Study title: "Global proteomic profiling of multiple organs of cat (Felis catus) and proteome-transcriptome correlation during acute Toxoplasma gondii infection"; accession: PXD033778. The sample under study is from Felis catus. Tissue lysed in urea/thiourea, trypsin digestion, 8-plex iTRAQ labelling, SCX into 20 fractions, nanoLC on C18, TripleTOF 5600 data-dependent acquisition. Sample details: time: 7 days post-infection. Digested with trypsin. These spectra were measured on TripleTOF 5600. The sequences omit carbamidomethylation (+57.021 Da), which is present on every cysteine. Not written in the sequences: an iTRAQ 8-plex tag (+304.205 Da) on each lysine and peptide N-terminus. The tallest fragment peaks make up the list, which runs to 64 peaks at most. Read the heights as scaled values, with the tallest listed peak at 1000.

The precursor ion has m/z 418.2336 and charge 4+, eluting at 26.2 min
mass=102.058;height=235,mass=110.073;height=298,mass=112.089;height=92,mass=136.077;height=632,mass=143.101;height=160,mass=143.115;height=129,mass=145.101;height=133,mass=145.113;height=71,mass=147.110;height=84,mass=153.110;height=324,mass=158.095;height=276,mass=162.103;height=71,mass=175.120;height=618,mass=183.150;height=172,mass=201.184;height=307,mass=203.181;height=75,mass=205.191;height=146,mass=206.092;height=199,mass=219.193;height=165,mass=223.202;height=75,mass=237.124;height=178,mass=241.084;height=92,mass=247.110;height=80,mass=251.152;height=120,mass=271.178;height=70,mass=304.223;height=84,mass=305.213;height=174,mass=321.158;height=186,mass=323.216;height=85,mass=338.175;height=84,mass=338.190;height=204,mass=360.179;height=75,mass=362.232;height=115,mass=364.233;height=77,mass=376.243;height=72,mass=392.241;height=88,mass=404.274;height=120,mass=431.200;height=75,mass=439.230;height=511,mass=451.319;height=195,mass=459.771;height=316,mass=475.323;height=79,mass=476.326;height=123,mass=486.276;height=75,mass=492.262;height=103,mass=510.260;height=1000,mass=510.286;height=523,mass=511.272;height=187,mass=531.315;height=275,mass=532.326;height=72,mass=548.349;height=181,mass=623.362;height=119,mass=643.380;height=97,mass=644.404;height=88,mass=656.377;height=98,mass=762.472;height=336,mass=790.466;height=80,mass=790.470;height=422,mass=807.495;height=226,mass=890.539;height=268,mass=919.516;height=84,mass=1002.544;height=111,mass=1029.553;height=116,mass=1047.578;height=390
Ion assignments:
175.120	y1
439.230	y3
510.260	y4
623.362	y5
392.241	b1
548.349	b2
790.470	b4
459.771	b5^2
1047.578	b6
158.095	y1-NH3
321.158	y2-NH3
492.262	y4-H2O
531.315	b2-NH3
644.404	b3-NH3
1029.553	b6-H2O
136.077	Imm-Y
305.213	cleaved tag
Top hit: SRLEQEIATYR (almost certain, 99%)
Modified residues: only the fixed ones; Chemical formula: C65[13C]7H120N21[15N]O23; Theoretical neutral mass: 1668.9102 Da; Share of listed intensity explained: 45%; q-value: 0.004; Precursor neutral mass: 1668.905 Da